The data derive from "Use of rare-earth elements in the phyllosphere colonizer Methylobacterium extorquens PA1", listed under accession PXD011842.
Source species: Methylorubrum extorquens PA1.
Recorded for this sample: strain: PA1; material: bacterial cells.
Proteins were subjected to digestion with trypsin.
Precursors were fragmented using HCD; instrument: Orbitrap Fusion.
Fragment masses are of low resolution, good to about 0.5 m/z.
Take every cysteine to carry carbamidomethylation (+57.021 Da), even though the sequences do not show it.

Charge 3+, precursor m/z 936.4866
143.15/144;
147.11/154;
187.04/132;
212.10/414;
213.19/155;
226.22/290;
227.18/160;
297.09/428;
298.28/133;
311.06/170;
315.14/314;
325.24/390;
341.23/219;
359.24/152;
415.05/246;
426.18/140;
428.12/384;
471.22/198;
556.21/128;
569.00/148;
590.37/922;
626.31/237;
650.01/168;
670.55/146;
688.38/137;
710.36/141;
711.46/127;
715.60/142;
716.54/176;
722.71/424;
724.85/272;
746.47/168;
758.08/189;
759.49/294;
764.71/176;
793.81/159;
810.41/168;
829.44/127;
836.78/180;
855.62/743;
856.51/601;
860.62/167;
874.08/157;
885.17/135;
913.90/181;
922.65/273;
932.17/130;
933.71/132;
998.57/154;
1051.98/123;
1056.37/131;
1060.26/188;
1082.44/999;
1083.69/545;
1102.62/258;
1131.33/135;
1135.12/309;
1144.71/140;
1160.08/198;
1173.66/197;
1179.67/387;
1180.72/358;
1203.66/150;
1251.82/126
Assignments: y1 +K 147.11; y3 +PA 315.14; y9^2 428.12; y12 +GGL 1082.44; y13 +P 1179.67; y13^2 590.37; b3 +LLN 341.23; y3-H2O 297.09; y6-H2O or y14^2 626.31; y13 isotope 1180.72
Candidate peptides:
1. LLNMLTLAAASDQTGGAPGGLPGGMPTPAK (fairly confident, 90%)
Modified residues: none
Formula: C121H203N33O39S2
Theoretical neutral mass: 2806.4357 Da
Mass error: +0.8 ppm
Matched intensity: 28%
Bond coverage: 6 of 29
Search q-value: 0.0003